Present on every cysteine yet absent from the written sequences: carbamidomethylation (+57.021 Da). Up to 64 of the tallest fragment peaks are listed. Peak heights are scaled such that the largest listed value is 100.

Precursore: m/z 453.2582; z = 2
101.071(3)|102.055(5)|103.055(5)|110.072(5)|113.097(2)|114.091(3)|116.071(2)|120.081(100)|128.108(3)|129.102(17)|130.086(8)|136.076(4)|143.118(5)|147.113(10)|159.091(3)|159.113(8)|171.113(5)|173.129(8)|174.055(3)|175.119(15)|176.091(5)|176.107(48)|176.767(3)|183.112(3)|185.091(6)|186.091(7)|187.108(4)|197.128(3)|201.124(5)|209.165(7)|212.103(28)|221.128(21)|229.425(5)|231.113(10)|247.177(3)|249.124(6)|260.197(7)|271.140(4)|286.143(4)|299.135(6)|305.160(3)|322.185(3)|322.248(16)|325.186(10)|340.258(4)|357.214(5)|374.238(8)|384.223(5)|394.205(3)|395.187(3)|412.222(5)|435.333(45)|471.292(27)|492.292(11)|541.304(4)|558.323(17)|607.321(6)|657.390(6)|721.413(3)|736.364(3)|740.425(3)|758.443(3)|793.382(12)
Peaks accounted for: [(147.113, "y1 +K"), (260.197, "y2 +L"), (374.238, "y3 +N"), (471.292, "y4 +P"), (558.323, "y5 +S"), (657.390, "y6 +V"), (758.443, "y7 +T"), (249.124, "b2 +FT"), (129.102, "y1-18"), (130.086, "y1-17"), (357.214, "y3-17"), (541.304, "y5-17"), (740.425, "y7-18"), (231.113, "b2-18"), (221.128, "a2"), (299.135, "int(SPN)"), (325.186, "int(PNL)"), (412.222, "int(SPNL)"), (120.081, "immonium F")]
Rank 1: FTVSPNLK (secure)
Formula: C42H68N10O12 | Mass error: +0.0 ppm | Matched intensity: 45% | Backbone bonds with an ion: 7 of 7 | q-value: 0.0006 | Stretches of unproven order: none

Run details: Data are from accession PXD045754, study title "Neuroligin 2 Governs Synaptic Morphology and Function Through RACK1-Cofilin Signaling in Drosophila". Biological source: Drosophila melanogaster. Sample details: extract: affinity pull-down. The proteins were cleaved with trypsin. Spectra were recorded on Q Exactive using HCD fragmentation.